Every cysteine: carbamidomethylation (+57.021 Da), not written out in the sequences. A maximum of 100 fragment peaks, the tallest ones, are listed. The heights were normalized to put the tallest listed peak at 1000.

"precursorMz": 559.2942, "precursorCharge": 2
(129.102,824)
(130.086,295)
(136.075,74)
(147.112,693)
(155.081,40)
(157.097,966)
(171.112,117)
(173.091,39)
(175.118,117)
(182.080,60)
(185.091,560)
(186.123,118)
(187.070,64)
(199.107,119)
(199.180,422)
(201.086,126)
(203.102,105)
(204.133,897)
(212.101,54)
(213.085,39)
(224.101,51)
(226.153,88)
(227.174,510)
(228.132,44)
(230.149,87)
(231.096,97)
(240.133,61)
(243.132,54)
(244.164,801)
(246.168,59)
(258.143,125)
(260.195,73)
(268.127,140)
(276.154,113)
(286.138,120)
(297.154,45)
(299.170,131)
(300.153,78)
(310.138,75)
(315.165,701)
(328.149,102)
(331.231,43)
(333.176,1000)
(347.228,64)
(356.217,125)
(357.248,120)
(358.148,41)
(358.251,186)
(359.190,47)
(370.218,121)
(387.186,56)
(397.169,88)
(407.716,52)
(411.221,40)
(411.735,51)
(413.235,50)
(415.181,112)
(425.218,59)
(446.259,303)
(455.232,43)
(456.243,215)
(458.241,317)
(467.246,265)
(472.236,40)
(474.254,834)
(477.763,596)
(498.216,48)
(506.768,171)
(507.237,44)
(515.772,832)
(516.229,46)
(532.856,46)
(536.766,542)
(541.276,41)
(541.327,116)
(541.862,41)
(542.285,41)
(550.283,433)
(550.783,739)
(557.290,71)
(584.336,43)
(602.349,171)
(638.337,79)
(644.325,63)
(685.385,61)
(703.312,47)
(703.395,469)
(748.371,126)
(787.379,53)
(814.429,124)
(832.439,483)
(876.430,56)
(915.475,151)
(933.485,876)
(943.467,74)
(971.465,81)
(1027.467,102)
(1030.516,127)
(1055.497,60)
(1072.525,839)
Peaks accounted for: y1 at 147.112; y2 at 276.154; y4 at 474.254; y5 at 602.349; y6 at 703.395; y7 at 832.439; y8 at 933.485; y8(2+) at 467.246; y9(2+) at 515.772; b2 at 185.091; b3 at 286.138; b4 at 415.181; b5 at 516.229; b6 at 644.325; b9 at 971.465; y1-H2O at 129.102; y1-NH3 at 130.086; y3-H2O at 359.190; y4-H2O at 456.243; y5-H2O at 584.336; y6-H2O at 685.385; y7-H2O at 814.429; y7-H2O(2+) at 407.716; y8-H2O at 915.475; y8-H2O(2+) at 458.241; y9-H2O(2+) at 506.768; b3-H2O at 268.127; b4-H2O at 397.169; b5-H2O at 498.216; a2 at 157.097; a3 at 258.143; a4 at 387.186; a9 at 943.467; parent-H2O(2+) at 550.283; int(PT-CO) at 171.112; int(PT) at 199.107; int(TE-CO) at 203.102; int(TE-H2O) at 213.085; int(KP) at 226.153; int(TK) at 230.149; int(TE) at 231.096; int(PTE-H2O) at 310.138; int(PTE) at 328.149; int(PTETK) at 557.290
Proposed peptides:
1) SPTETKPTEK (confidence 0.90)
Monoisotopic mass: 1116.5663 Da | Precursor error: +6.8 ppm | Backbone bonds with an ion: 8 of 9 | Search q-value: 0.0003 | Source protein: Titin (Ttn, A2ASS6) | Residues: 34488-34497 | Organism: Mus musculus | Precursor neutral mass: 1116.574 Da

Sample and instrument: This sample is of Mus musculus origin. Recorded for this sample: strain: C57BL/6J; material: quadriceps muscle; extract: multiplexed kinase inhibitor bead enrichment. Enzyme used for proteolysis: trypsin. MS instrument: Q Exactive HF | fragmentation: HCD.